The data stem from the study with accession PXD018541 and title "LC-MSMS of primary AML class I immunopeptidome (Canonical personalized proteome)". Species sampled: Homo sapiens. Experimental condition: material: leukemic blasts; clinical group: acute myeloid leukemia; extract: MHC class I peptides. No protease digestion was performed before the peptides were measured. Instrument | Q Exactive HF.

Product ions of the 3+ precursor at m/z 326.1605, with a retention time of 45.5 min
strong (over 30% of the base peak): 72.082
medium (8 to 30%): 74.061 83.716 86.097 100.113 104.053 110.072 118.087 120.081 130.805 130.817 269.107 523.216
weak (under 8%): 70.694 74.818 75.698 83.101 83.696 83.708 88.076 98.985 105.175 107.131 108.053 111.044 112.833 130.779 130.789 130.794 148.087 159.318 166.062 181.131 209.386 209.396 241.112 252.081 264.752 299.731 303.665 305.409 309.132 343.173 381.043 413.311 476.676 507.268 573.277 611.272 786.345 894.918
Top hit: MHARDFTV
Conf.: 0.90
Modifications: none; Calculated mass: 975.4596 Da; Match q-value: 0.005; Neutral mass: 975.460 Da; Order not shown by the fragments: M1-H2, A3-D5, F6-T7
Peak annotations: 72.082 immonium V | 74.061 immonium T | 118.087 y(1) | 110.072 immonium H | 120.081 immonium F | 104.053 immonium M | 269.107 b(2) | 611.272 b(5) | 343.173 internal ARD | 241.112 a(2)